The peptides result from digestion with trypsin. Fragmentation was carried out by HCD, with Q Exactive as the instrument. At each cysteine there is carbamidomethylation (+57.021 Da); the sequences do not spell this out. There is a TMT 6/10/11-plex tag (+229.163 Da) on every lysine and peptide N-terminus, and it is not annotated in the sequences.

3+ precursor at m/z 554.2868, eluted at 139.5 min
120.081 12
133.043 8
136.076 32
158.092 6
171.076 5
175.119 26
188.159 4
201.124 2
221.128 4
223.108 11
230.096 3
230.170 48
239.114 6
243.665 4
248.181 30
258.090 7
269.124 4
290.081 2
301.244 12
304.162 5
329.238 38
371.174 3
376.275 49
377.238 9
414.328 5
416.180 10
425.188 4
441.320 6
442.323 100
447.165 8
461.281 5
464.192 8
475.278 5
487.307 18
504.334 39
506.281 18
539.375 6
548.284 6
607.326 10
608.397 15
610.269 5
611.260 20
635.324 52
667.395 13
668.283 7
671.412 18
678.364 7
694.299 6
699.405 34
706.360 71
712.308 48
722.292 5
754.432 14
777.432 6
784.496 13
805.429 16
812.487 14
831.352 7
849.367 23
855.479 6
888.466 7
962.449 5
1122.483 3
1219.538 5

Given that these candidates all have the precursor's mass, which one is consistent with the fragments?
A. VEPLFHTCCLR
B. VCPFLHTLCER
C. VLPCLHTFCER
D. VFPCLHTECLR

Option C. For the b and y ions, the match counts are 3 for A, 4 for B, 17 for C and 3 for D.

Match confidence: 99%
Matched peaks: 442.323 [b2], 712.308 [y5], 230.170 [intact tag], 329.238 [b1], 699.405 [b4], 175.119 [y1], 849.367 [y6], 611.260 [y4], 671.412 [a4], 812.487 [b5], 784.496 [a5], 120.081 [immonium F], 301.244 [a1], 416.180 [y6-H2O^2+], 464.192 [y3], 447.165 [y3-NH3], 133.043 [immonium C(cam)], 831.352 [y6-H2O], 258.090 [internal PC], 239.114 [internal HT], 158.092 [y1-NH3], 539.375 [b3], 694.299 [y5-H2O], 548.284 [precursor-H2O^3+], 304.162 [y2], 962.449 [y7], 475.278 [b6^2+], 414.328 [a2], 610.269 [y9^2+], 1219.538 [y9], 425.188 [y6^2+], 230.096 [internal PC-CO], 1122.483 [y8], 371.174 [internal LPC], 290.081 [internal CE]